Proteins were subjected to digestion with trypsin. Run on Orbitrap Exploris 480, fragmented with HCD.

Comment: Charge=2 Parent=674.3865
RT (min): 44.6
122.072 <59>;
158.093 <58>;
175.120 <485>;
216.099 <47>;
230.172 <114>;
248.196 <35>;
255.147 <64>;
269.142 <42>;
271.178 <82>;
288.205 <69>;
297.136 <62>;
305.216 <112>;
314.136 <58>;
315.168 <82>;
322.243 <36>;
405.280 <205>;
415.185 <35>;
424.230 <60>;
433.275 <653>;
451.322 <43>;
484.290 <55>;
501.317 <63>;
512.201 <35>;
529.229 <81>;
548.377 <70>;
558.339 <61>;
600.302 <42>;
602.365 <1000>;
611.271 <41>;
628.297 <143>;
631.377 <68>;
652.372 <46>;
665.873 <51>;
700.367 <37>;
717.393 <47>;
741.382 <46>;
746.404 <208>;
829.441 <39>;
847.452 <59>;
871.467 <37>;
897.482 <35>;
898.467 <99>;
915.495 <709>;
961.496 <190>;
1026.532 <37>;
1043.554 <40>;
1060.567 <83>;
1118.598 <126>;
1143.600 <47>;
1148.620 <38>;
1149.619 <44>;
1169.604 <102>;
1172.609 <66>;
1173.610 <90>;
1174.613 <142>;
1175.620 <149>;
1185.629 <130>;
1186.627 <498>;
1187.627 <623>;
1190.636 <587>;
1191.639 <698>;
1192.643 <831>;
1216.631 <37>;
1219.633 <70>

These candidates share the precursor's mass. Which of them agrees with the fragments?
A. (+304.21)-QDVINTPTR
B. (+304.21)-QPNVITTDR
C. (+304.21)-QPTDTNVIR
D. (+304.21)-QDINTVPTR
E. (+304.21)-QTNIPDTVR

C, (+304.21)-QPTDTNVIR.

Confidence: very high, 99%
Assigned peaks:
158.093 → y1-NH3
175.120 → y1
216.099 → TN internal
271.178 → y2-NH3
288.205 → y2
305.216 → whole tag
314.136 → PTD internal
315.168 → TNV internal
405.280 → a1
415.185 → PTDT internal
433.275 → b1
484.290 → y4-NH3
501.317 → y4
529.229 → PTDTN internal
602.365 → y5
628.297 → PTDTNV internal
631.377 → b3
665.873 → prec-NH3++
700.367 → y6-NH3
717.393 → y6
746.404 → b4
829.441 → b5-H2O
847.452 → b5
897.482 → y8-H2O
898.467 → y8-NH3
915.495 → y8
961.496 → b6
1060.567 → b7